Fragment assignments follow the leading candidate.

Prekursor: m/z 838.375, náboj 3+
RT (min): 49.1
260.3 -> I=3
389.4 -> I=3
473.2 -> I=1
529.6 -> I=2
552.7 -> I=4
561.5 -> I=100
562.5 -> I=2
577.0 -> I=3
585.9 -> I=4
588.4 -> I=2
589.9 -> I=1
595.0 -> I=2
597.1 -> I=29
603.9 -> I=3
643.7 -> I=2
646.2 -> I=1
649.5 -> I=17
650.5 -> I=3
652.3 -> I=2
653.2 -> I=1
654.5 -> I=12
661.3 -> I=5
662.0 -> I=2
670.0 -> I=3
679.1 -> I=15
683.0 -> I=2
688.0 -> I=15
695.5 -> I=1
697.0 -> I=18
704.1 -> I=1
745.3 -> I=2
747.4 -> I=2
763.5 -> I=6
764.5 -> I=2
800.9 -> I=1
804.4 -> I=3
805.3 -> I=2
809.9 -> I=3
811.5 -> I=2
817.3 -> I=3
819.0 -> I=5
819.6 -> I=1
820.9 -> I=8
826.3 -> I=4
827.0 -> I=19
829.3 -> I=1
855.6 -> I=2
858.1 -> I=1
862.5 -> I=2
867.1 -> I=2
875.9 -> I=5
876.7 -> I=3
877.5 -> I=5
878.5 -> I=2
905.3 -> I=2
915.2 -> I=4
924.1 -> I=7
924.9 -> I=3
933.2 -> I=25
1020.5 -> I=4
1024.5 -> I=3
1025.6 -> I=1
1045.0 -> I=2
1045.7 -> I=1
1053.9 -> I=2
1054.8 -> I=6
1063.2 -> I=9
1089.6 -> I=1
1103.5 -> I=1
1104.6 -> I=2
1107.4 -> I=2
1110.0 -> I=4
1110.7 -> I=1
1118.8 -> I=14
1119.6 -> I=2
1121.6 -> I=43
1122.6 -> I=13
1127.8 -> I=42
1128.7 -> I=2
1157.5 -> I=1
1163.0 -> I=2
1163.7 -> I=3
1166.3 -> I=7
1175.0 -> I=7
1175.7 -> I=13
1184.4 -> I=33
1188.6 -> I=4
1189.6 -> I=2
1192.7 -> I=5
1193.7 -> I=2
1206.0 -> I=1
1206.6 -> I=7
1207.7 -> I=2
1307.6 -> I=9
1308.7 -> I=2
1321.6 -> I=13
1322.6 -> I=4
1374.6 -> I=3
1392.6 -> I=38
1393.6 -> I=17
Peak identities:
y(9)++	561.5
y(9)+	1121.6
b(20)++	1127.8
b(13)+	1392.6
b(21)++	1184.4
y(10)++	597.1
b(17)++	933.2
b(13)++	697.0
b(13)+ iso1	1393.6
y(5)+	649.5
b(13)-H2O++	688.0
b(20)-H2O++	1118.8
y(9)+ iso1	1122.6
b(12)+	1321.6
y(11)++	654.5
y(11)+	1307.6
b(19)++	1063.2
b(11)+	1206.6
y(6)+	763.5
y(7)+	877.5
b(12)++	661.3
b(15)++	819.0
y(10)+	1192.7
b(16)++	875.9
b(12)+ iso1	1322.6
b(9)+	1020.5
b(7)+	804.4
y(5)+ iso1	650.5
y(8)+	1024.5
y(2)+	260.3
b(13)-H2O+	1374.6
b(11)++	603.9
b(11)+ iso1	1207.7
y(13)++	747.4
y(6)+ iso1	764.5
y(11)+ iso1	1308.7
b(7)+ iso1	805.3
y(10)+ iso1	1193.7
y(7)+ iso1	878.5
y(8)+ iso1	1025.6
Call: STTDYHVTDSVDAPM(ox)NNPYELK - 99%
Theoretical neutral mass: 2512.1064 Da; Share of listed intensity explained: 73%; Bonds covered: 12 of 21; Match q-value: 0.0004; Stretches of unproven order: S1-V7, T8-D9, S10-V11, P18-Y19

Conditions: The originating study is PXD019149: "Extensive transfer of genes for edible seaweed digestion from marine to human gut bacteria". Sample from Bacteroides thetaiotaomicron. Bacteroides thetaiotaomicron strain 3731 was grown on seaweed-derived carrageenan or galactose as the sole carbon source, in triplicate. Soluble, secreted and membrane proteomes were enriched and analysed by LC-MS/MS to find proteins used in seaweed polysaccharide degradation. Experimental condition: strain: 3731. The digestion used trypsin. How were the spectra acquired? On LTQ Orbitrap Classic, using CID. Low-resolution MS/MS; allow 0.5 m/z on fragment masses.